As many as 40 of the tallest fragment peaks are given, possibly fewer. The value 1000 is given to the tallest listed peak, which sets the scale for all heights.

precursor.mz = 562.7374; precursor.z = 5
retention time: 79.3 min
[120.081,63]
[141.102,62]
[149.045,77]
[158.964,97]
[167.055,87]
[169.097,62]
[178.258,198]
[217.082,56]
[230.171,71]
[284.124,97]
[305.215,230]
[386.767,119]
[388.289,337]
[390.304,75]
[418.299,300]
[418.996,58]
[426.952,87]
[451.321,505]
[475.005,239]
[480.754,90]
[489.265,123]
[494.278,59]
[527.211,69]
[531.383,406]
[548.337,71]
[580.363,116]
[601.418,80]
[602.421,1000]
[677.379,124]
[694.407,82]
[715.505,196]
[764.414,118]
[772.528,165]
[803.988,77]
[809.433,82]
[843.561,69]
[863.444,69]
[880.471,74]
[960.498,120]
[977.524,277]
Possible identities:
1) [TMTpro]-ILAIGASEDK[TMTpro]LIPADNEK[TMTpro], probability 99%
Mods: a TMTpro tag on the N-terminus, a TMTpro tag on K10 and a TMTpro tag on K18 | Theoretical neutral mass: 2808.6418 Da | Mass error: +3.1 ppm | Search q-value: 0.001 | Species: Mus musculus | Precursor neutral mass: 2808.651 Da | Cleavage: one end was not made by the enzyme | Stretches of unproven order: S7-K10
Peak assignments: internal PA-CO 141.102 | internal PA 169.097 | internal SE 217.082 | internal PAD 284.124 | intact tag 305.215 | a1 390.304 | b1 418.299 | y1 451.321 | y6-NH3 2+ 480.754 | y6 2+ 489.265 | internal PADNE 527.211 | b2 531.383 | internal DK[TMTpro] 548.337 | y2 580.363 | b3 602.421 | y3-NH3 677.379 | y3 694.407 | b4 715.505 | internal SEDK[TMTpro] 764.414 | b5 772.528 | b10 2+ 803.988 | y4 809.433 | b6 843.561 | y5-NH3 863.444 | y5 880.471 | y6-NH3 960.498 | y6 977.524

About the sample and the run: Species sampled: Mus musculus. The sample: material: heart. Enzyme used for proteolysis: trypsin. The mass spectrometer used was Orbitrap Fusion Lumos, with HCD as the fragmentation method.